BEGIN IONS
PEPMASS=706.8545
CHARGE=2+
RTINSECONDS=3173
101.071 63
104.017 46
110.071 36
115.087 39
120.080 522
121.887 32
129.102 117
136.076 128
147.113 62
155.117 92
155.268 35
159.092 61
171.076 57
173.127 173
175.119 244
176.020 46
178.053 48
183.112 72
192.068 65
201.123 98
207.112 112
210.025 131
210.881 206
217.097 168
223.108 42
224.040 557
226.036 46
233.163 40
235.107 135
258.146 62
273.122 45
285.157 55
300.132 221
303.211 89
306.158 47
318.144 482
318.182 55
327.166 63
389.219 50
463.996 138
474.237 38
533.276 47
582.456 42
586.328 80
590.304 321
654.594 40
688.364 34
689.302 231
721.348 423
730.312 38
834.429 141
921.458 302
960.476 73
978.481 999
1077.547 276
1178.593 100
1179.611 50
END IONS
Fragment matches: 175.119 = y1; 306.158 = y2; 533.276 = y4; 590.304 = y5; 721.348 = y6; 834.429 = y7; 921.458 = y8; 978.481 = y9; 1077.547 = y10; 1178.593 = y11; 235.107 = b2; 960.476 = y9-H2O; 217.097 = b2-H2O; 318.144 = b3-H2O; 474.237 = b5-H2O; 207.112 = a2; 173.127 = int TV-CO; 183.112 = int TV-H2O; 201.123 = int TV; 258.146 = int TVG; 285.157 = int GNL; 120.080 = imm. F
First choice: FSTVGSLMGNLMR, 99%
Chemical formula: C60H101N17O18S2 | Measured neutral mass: 1411.694 Da

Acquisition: Enzyme: trypsin. The instrument in this experiment was Q Exactive HF.